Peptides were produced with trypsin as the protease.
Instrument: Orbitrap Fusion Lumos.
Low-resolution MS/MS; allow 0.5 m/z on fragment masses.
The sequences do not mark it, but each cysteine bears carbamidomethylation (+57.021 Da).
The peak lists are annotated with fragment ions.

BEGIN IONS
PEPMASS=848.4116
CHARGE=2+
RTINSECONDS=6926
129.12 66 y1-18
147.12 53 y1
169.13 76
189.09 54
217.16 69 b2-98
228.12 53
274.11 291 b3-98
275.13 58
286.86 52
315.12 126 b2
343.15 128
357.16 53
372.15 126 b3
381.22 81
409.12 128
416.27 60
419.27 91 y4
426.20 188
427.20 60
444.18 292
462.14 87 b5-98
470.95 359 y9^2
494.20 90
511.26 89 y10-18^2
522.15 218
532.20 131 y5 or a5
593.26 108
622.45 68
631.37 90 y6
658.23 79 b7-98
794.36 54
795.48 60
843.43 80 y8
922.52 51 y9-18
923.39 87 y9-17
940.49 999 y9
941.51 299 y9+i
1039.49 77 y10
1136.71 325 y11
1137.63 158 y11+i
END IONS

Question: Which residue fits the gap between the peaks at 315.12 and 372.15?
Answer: Gap: 57.03 | Match: glycine (G) | Residue mass: 57.02

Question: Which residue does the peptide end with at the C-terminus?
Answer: Lysine (K)

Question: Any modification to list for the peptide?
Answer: Yes (phosphorylation on S1).

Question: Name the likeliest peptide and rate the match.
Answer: S[Phospho]FGSTPVPPDVIASNK - 95%